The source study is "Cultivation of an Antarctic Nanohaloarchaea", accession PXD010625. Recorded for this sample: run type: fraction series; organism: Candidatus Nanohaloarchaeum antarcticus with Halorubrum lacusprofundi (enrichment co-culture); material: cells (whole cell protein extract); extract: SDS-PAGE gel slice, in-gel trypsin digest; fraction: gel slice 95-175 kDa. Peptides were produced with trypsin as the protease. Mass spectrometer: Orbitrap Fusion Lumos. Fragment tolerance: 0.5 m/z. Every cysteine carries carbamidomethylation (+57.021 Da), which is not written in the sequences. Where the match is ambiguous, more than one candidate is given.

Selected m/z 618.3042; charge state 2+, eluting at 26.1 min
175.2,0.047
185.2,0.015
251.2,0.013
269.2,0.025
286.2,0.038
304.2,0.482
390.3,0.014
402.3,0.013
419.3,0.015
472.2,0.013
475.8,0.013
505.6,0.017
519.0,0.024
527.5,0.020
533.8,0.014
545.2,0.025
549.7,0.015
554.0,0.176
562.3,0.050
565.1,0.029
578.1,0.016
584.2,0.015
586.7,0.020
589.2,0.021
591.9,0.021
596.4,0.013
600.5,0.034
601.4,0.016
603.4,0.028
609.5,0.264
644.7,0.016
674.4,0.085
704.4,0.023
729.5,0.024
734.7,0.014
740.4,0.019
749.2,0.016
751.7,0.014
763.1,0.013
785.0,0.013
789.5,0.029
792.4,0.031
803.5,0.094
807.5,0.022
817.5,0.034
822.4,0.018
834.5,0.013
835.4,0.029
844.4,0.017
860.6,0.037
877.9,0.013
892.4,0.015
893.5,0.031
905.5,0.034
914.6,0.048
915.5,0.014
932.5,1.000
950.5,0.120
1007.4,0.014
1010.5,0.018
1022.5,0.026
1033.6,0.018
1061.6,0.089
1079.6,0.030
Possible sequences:
* ERFEAALDER - very strong, 99%
Modifications: none; Calculated mass: 1234.5942 Da; Mass error: -0.3 ppm; Share of listed intensity explained: 74%; Backbone bonds with an ion: 9 of 9; Order not fixed by the main ion series: none
Marked peaks:
932.5	b8
304.2	y2
609.5	prec-H2O^2
554.0	y9^2
950.5	y8
803.5	y7
1061.6	b9
674.4	y6
562.3	b4
914.6	b8-H2O
175.2	y1
817.5	b7
789.5	a7
603.4	y5
545.2	b4-NH3
269.2	b2-NH3
704.4	b6